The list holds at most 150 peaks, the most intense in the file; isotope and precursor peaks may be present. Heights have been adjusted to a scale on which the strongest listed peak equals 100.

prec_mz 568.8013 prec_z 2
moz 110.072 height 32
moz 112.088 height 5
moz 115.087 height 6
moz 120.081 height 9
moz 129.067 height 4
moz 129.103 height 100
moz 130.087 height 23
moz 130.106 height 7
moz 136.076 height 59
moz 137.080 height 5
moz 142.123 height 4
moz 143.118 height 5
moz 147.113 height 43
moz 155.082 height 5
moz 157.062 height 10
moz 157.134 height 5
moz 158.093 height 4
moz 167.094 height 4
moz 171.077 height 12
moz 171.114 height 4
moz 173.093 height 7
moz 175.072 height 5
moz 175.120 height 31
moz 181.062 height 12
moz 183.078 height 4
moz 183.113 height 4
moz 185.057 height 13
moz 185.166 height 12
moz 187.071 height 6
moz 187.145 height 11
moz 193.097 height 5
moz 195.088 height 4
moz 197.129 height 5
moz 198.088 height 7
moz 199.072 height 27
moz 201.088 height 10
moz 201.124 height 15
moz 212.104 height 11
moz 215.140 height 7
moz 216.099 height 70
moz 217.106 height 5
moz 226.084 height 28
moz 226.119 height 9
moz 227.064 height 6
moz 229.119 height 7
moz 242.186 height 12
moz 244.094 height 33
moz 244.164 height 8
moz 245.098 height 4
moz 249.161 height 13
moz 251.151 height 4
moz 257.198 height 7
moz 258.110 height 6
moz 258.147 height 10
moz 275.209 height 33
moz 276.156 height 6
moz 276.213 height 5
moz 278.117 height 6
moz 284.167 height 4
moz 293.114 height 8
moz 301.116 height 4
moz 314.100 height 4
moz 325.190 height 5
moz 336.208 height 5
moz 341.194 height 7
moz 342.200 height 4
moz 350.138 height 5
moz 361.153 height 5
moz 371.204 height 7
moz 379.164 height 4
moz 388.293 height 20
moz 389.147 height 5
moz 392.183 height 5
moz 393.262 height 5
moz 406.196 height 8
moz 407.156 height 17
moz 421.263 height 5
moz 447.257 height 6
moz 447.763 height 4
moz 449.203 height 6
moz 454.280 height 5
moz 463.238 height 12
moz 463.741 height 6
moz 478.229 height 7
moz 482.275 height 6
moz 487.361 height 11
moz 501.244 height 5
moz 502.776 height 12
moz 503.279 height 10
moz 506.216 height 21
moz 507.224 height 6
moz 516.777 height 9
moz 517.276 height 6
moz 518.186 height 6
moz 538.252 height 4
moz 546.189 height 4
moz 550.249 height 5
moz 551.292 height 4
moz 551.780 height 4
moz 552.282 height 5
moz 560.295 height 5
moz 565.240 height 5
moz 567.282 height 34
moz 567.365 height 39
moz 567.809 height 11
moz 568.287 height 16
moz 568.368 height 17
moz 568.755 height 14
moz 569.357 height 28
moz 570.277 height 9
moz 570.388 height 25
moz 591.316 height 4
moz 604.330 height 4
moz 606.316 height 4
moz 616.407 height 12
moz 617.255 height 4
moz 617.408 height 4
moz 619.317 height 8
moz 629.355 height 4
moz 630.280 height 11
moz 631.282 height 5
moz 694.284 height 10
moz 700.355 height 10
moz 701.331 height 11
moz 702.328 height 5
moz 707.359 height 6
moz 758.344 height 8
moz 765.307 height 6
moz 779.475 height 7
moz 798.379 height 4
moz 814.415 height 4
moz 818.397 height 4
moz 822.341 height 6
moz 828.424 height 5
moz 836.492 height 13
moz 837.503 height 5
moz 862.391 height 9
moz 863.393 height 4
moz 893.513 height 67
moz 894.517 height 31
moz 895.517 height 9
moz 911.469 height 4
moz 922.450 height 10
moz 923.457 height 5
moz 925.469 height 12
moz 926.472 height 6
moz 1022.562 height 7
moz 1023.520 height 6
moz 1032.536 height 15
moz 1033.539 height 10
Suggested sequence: NEGGYEVIKK (confident, 99%)
Modifications: none
Elemental formula: C50H81N13O17
Error: +0.6 ppm
Explained intensity: 42%
Bond coverage: 9 of 9
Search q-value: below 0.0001
Residues whose order the peaks leave open: none
Ions assigned:
y1-H2O	129.103
y1-NH3	130.087
y1-H2O isotope	130.106
immonium Y	136.076
immonium Y isotope	137.080
y1	147.113
a2	216.099
b2-H2O	226.084
b2-NH3	227.064
b2	244.094
b2 isotope	245.098
y2-H2O	257.198
y2	275.209
y2 isotope	276.213
int GGY	278.117
b3	301.116
int GYE	350.138
y3	388.293
int YEV	392.183
int EGGY	407.156
y8++	447.257
y8++ isotope	447.763
int GYEV	449.203
y4	487.361
y9-H2O++	502.776
y9-H2O++ isotope	503.279
prec-NH3++	560.295
y5	616.407
y5 isotope	617.408
y6	779.475
y7	836.492
y7 isotope	837.503
b8	862.391
b8 isotope	863.393
y8	893.513
y8 isotope	894.517
y8 2nd isotope	895.517
y9	1022.562

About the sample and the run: Digest: trypsin. Ions fragmented via HCD.